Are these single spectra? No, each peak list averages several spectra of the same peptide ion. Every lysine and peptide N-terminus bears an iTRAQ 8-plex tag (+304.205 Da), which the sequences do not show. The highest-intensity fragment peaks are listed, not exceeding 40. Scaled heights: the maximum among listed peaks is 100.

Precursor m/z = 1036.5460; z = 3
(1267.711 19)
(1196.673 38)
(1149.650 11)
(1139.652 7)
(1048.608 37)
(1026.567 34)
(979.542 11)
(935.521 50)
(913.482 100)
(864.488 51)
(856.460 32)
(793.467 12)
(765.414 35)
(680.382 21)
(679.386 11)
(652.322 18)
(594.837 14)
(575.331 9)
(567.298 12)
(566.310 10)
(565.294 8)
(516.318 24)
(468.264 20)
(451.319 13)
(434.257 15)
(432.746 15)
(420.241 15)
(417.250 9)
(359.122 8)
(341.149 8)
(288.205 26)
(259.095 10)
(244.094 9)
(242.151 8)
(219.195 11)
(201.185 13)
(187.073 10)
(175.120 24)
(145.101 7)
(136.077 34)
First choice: DMTIVALTGYDGGELAGLLGPQDVEIR 99%
Share of listed intensity explained: 72%; Bonds covered: 16 of 26; Species: Escherichia coli
Labelled peaks:
(1267.711 19) y12
(1196.673 38) y11
(1149.650 11) b8
(1139.652 7) y10
(1048.608 37) b7
(1026.567 34) y9
(979.542 11) unassigned
(935.521 50) b6
(913.482 100) y8
(864.488 51) b5
(856.460 32) y7
(793.467 12) unassigned
(765.414 35) b4
(680.382 21) unassigned
(679.386 11) unassigned
(652.322 18) unassigned
(594.837 14) unassigned
(575.331 9) unassigned
(567.298 12) unassigned
(566.310 10) unassigned
(565.294 8) unassigned
(516.318 24) y4
(468.264 20) unassigned
(451.319 13) unassigned
(434.257 15) unassigned
(432.746 15) unassigned
(420.241 15) b1
(417.250 9) y3
(359.122 8) DGGE internal
(341.149 8) PQD internal
(288.205 26) y2
(259.095 10) unassigned
(244.094 9) QD internal
(242.151 8) LAG internal
(219.195 11) unassigned
(201.185 13) unassigned
(187.073 10) GE internal
(175.120 24) y1
(145.101 7) unassigned
(136.077 34) Imm-Y

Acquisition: The sample under study is from Escherichia coli. Fragmentation was done with HCD.